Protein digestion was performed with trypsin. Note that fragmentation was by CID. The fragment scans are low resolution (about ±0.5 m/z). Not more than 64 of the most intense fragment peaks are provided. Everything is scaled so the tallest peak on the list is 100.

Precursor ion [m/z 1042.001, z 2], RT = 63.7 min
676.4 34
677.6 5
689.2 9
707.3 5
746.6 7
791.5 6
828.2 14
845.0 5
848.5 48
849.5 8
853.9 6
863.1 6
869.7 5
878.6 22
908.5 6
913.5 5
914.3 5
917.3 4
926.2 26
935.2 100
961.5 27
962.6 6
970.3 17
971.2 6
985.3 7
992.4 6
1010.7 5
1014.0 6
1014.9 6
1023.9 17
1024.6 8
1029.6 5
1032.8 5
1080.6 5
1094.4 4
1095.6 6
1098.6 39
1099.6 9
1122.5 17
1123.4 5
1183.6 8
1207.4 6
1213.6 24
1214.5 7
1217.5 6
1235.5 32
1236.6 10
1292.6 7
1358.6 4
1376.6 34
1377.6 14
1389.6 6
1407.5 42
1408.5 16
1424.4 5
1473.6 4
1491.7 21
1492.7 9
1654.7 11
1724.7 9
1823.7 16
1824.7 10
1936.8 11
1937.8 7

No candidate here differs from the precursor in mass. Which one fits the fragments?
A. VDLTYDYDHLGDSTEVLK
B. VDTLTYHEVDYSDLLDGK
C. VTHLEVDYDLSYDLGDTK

Candidate A.

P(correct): 99%
Fragment matches: y6 (676.4); y6 13C (677.6); b6-H2O (689.2); b6 (707.3); y7 (791.5); y14 2+ (828.2); y8 (848.5); y8 13C (849.5); y15 2+ (878.6); y16 2+ (935.2); y9 (961.5); y9 13C (962.6); b8 (985.3); y17 2+ (992.4); y10-H2O (1080.6); a9 (1094.4); y10 (1098.6); y10 13C (1099.6); b9 (1122.5); b9 13C (1123.4); y11 (1213.6); y11 13C (1214.5); b10-H2O (1217.5); b10 (1235.5); b10 13C (1236.6); b11 (1292.6); y12-H2O (1358.6); y12 (1376.6); y12 13C (1377.6); b12-H2O (1389.6); b12 (1407.5); b12 13C (1408.5); y13-H2O (1473.6); y13 (1491.7); y13 13C (1492.7); y14 (1654.7); b15 (1724.7); b16 (1823.7); b16 13C (1824.7); b17 (1936.8); b17 13C (1937.8)